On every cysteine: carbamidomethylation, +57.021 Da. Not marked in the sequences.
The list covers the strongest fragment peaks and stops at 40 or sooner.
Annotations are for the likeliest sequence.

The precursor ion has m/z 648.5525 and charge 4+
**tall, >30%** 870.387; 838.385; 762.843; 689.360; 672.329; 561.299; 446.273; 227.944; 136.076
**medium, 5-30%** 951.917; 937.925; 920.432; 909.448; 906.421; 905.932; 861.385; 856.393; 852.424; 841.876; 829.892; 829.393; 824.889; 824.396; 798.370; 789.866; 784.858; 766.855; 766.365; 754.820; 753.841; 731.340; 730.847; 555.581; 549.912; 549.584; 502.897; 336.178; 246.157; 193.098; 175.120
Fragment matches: 175.120 -> y1+ +R, 246.157 -> y2+ +A, 446.273 -> y4+ +SI, 561.299 -> y5+ +D, 689.360 -> y6+ +Q, 852.424 -> y7+ +Y, 909.448 -> y8+ +G, 762.843 -> b12++, 798.370 -> b13++ +A, 841.876 -> b14++ +S, 870.387 -> b15++ +G, 951.917 -> b16++ +Y, 672.329 -> y6-NH3+, 336.178 -> y6-H2O++, 753.841 -> b12-H2O++, 861.385 -> b15-H2O++, 136.076 -> Y immonium
Candidates: {"QM[Oxidation]RELEDRYASEASGYQDSIAR": "fairly confident, 90%"}
Modifications: oxidation on M2
Elemental formula: C106H167N33O41S
Calculated mass: 2590.1718 Da
Intensity explained: 63%
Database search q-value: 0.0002
Order not shown by the fragments: Q1-E12, S19-I20

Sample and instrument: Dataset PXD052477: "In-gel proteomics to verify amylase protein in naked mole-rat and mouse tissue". Species listed for the study: Mus musculus and Heterocephalus glaber. Conditions of this sample: extract: in-gel tryptic digest. Peptides were generated by digestion with trypsin. The fragmentation method was HCD, and the measurements were made on Orbitrap Exploris 480.